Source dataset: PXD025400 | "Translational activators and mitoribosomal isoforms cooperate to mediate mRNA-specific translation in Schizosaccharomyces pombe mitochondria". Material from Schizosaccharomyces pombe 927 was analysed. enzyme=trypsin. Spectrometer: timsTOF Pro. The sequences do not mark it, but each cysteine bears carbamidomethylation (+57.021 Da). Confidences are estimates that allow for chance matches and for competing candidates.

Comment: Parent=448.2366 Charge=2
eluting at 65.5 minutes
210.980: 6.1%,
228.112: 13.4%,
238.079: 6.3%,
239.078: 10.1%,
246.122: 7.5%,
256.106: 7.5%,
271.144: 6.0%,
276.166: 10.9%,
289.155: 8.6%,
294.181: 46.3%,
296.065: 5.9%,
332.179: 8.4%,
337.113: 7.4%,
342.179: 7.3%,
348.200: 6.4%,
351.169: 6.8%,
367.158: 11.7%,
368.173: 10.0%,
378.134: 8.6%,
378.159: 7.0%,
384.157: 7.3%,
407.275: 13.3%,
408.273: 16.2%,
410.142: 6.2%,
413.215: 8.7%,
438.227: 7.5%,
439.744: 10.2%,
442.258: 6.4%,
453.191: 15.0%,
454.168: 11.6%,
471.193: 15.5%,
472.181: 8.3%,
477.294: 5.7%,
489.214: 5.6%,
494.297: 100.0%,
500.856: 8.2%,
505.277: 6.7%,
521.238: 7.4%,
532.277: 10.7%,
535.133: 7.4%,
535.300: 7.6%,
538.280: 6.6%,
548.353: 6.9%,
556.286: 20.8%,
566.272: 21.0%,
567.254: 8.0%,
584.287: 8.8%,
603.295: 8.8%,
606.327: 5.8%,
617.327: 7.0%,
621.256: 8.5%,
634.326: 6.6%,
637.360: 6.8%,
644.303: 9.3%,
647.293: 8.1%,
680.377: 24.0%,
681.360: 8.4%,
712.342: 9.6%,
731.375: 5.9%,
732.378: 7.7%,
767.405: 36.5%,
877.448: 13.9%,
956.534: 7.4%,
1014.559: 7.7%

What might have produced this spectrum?
QSWSLFK
Certainty: 99%

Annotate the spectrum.
  294.181 y2
  332.179 y5-17^2+
  472.181 b4-17
  489.214 b4
  494.297 y4
  584.287 b5-18
  680.377 y5
  767.405 y6

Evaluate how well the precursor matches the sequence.
m/z calculated: 448.2373. Resulting error: -1.5 ppm.

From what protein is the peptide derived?
Protein phosphatase 2C homolog C10F6.17c (SPAC10F6.17c, O14189), residues 382 to 388.

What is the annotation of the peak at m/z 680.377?
m/z 680.377 is labelled y5, which refers to the last 5 residues (WSLFK), charge 1+.

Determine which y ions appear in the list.
y2, y4, y5 and y6.